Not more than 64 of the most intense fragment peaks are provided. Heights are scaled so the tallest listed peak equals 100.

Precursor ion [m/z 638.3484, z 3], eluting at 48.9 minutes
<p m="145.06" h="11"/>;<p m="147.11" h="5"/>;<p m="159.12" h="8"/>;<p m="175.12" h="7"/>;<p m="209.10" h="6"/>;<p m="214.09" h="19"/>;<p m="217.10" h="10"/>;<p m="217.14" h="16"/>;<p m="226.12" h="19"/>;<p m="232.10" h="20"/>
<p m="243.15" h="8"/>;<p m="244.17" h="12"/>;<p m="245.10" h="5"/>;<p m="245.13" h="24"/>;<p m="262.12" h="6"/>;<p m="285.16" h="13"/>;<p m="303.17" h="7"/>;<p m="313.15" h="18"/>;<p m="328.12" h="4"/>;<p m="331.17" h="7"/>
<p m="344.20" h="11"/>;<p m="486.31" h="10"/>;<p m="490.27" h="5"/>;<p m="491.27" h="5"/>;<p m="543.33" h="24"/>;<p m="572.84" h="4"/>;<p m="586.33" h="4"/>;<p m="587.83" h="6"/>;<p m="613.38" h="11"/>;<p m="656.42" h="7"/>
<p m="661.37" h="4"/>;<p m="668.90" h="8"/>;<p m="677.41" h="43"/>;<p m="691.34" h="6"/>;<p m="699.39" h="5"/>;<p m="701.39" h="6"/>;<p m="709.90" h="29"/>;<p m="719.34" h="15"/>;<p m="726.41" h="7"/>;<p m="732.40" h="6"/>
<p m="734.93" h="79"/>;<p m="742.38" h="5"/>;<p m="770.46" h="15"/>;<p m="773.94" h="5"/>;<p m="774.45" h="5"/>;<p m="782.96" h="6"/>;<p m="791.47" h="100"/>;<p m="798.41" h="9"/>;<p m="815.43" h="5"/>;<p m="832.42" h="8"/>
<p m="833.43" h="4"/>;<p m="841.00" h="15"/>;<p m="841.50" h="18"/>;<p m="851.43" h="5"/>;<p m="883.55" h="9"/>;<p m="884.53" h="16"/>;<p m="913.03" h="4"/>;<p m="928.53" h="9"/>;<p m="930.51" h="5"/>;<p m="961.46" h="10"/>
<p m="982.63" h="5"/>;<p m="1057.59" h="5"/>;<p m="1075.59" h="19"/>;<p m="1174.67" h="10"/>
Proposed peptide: SGSVIDQSRVLNLGPITR via the M+1 peak (confidence 90%)
Theoretical neutral mass: 1911.0538 Da; Source protein: Uromodulin (UMOD, P07911); Precursor neutral mass: 1912.023 Da (M+1 peak); Order not shown by the fragments: S8-R9, P15-T17
Fragment assignments: b2 (145.06), y1 (175.12), b3-H2O (214.09), b3 (232.10), NLG internal (285.16), a4 (303.17), b4-H2O (313.15), b4 (331.17), y4 (486.31), y5 (543.33), y11^2 (613.38), y6 (656.42), y12-NH3^2 (668.90), y12^2 (677.41), y13-NH3^2 (726.41), y13^2 (734.93), y7 (770.46), y14-NH3^2 (782.96), y14^2 (791.47), y15^2 (841.00), y15^2 13C (841.50), y8 (883.55), y16^2 (884.53), y17^2 (913.03), y9 (982.63)

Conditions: organism=Homo sapiens. Sample conditions: material: urine; method: MStern blot, Q Exactive, 75 min gradient, DDA. The enzyme used for digestion was trypsin. Fragmentation method: HCD.